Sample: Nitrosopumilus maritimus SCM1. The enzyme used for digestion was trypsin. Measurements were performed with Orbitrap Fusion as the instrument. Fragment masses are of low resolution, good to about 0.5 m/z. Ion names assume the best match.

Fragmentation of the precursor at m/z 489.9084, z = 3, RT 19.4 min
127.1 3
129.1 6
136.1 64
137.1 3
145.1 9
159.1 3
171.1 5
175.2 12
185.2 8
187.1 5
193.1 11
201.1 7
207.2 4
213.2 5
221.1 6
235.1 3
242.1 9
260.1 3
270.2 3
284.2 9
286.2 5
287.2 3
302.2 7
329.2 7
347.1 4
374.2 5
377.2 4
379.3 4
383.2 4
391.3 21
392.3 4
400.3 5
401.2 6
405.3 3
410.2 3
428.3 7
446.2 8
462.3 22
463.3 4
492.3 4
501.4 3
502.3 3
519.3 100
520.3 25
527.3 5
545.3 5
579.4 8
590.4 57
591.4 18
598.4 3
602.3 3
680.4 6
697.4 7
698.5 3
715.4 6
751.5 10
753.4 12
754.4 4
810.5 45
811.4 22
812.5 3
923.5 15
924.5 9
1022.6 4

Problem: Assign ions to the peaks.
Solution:
- 175.2: y1 +R
- 391.3: y3 +SE
- 462.3: y4 +A
- 519.3: y5 +G
- 590.4: y6 +A
- 753.4: y7 +Y
- 377.2: y7++
- 810.5: y8 +G
- 923.5: y9 +L
- 1022.6: y10 +V
- 145.1: b2 +GS
- 260.1: b3 +D
- 347.1: b4 +S
- 446.2: b5 +V
- 545.3: b6 +V
- 715.4: b8 +LG
- 286.2: y2-H2O
- 501.4: y5-H2O
- 502.3: y5-NH3
- 127.1: b2-H2O
- 242.1: b3-H2O
- 329.2: b4-H2O
- 428.3: b5-H2O
- 527.3: b6-H2O
- 136.1: imm(Y)
- 392.3: y3 13C
- 463.3: y4 13C
- 520.3: y5 13C
- 591.4: y6 13C
- 754.4: y7 13C
- 811.4: y8 13C
- 924.5: y9 13C

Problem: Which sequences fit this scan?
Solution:
1. GSDSVVLGYAGASER (confidence 0.99)

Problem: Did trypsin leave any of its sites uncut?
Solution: There are none.

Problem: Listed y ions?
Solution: y1, y3, y4, y5, y6, y7, y8, y9 and y10.